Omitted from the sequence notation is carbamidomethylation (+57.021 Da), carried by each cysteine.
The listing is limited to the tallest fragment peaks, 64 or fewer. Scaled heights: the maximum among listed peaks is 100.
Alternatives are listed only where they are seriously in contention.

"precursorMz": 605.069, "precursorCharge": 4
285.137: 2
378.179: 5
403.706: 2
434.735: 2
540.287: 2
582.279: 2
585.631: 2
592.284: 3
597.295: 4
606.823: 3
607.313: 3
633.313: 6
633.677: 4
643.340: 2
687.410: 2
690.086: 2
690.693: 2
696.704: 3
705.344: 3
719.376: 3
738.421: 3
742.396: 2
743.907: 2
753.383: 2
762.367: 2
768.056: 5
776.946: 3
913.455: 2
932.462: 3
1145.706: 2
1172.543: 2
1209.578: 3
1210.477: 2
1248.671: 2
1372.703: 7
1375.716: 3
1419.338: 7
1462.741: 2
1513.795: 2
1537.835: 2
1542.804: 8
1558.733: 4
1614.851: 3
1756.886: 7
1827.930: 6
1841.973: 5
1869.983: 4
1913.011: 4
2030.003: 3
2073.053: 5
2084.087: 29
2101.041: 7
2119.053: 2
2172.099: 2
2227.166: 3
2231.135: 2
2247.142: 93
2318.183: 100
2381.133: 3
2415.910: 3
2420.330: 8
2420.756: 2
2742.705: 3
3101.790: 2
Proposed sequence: VAYWRQAGLSYIRFSQICAK 90%
Mods: only the fixed ones
Molecular formula: C111H169N31O28S
Calculated monoisotopic mass: 2416.2474 Da
Protein: ATP synthase F(1) complex subunit epsilon, mitochondrial (Atp5f1e, P56382)
Position in protein: 2-21
Precursor neutral mass: 2416.247 Da
Fragment ions:
ion	m/z
y3	378.179
y10(2+)	643.340
y11	1372.703
y13	1542.804
y17	2084.087
y18	2247.142
y19	2318.183

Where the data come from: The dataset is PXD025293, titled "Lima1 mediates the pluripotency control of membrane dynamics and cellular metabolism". Species sampled: Mus musculus. Recorded for this sample: treatment: proximity-dependent biotinylation of Lima1 interactors; extract: anti-biotin antibody enrichment of biotinylated peptides. Digested with trypsin. Mass spectrometer: timsTOF Pro. Note that fragments of known charge are reported as if singly charged.